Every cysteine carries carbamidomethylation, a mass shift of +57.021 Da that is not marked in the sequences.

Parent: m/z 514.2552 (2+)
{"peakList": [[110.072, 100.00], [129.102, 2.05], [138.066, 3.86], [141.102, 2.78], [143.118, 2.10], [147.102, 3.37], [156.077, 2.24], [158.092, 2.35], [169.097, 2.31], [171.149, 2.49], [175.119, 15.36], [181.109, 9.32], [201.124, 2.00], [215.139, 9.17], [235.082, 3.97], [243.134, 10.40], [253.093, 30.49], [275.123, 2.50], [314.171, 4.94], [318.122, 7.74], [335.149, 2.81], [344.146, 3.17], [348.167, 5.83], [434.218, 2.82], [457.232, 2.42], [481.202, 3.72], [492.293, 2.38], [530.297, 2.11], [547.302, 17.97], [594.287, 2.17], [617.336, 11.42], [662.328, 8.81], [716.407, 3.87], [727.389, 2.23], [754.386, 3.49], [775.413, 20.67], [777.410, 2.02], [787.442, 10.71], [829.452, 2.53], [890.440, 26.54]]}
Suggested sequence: HDLDLVCR (prob. 99%)
Share of listed intensity explained: 72%
Protein: Serine/threonine-protein phosphatase (CHLRE_06g292550v5, Q9XGU3)
Location: 236-243
Taxon: Chlamydomonas reinhardtii
Residues whose order the peaks leave open: none
Interpreted peaks: 110.072 immonium H; 158.092 y1-NH3; 175.119 y1; 235.082 b2-H2O; 253.093 b2; 318.122 y2-NH3; 335.149 y2; 344.146 DLD internal; 348.167 b3-H2O; 434.218 y3; 457.232 DLDL internal; 481.202 b4; 547.302 y4; 594.287 b5; 662.328 y5; 775.413 y6; 890.440 y7

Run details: The sample analysed here came from Chlamydomonas reinhardtii. Sample conditions: strain: 21gr (CC-1690, mt+); genotype: wild type; material: cilia. The proteins had been digested by trypsin. For these measurements the instrument was Q Exactive HF and fragmentation was done by HCD.